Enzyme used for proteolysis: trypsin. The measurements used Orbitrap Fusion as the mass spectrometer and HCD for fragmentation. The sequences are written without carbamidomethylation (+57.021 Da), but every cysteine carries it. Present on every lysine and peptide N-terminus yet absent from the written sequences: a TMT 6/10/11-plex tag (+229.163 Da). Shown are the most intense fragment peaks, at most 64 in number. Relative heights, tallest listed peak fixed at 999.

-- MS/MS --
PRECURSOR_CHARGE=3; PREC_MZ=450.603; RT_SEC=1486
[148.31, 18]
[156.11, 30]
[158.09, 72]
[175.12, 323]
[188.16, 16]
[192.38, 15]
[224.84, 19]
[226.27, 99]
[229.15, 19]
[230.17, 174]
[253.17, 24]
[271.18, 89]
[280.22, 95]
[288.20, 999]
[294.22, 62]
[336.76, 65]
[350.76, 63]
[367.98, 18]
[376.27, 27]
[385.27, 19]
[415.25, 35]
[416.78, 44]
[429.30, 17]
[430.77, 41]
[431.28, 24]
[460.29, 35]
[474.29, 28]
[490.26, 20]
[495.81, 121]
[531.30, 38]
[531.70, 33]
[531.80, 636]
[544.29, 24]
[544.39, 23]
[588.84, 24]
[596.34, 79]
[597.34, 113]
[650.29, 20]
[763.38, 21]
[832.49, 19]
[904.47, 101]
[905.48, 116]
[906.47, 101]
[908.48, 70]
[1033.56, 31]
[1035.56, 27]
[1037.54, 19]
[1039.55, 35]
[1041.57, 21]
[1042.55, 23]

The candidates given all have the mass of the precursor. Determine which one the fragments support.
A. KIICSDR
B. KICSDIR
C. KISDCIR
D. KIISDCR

B fits best.

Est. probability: 99%
Fragment matches:
y1-NH3: 158.09
y1: 175.12
intact tag: 230.17
y2-NH3: 271.18
y2: 288.20
b1++: 294.22
b2++: 350.76
b3++: 430.77
b4++: 474.29
y4: 490.26
b5++: 531.80
y5: 650.29
y6: 763.38